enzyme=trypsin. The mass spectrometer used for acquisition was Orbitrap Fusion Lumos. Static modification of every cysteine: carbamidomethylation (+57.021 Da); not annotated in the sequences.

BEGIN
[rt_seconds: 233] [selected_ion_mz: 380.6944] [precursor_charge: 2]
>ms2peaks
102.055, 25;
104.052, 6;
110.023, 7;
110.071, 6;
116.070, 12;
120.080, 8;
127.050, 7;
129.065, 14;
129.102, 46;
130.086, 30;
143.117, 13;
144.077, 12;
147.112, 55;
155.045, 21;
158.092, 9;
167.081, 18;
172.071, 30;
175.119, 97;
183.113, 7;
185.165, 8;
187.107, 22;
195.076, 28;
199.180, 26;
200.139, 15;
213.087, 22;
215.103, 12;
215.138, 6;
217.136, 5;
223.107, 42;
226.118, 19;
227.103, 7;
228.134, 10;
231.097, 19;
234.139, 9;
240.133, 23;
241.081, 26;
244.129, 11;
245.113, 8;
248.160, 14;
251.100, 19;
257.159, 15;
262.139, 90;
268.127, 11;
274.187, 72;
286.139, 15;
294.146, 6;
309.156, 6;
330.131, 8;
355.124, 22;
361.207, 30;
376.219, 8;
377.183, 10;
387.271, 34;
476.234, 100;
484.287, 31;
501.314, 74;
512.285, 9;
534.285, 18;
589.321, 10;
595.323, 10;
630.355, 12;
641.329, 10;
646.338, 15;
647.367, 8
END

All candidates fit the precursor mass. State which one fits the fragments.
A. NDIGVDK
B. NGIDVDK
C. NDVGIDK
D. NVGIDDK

Answer: B

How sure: 99%
Ion assignments: 129.102 (y_1-H2O), 130.086 (y_1-NH3), 144.077 (a_2), 147.112 (y_1), 155.045 (b_2-NH3), 172.071 (b_2), 244.129 (y_2-H2O), 245.113 (y_2-NH3), 257.159 (a_3), 262.139 (y_2), 268.127 (b_3-NH3), 286.139 (int. GID), 330.131 (int. DVD), 361.207 (y_3), 476.234 (y_4), 589.321 (y_5), 646.338 (y_6)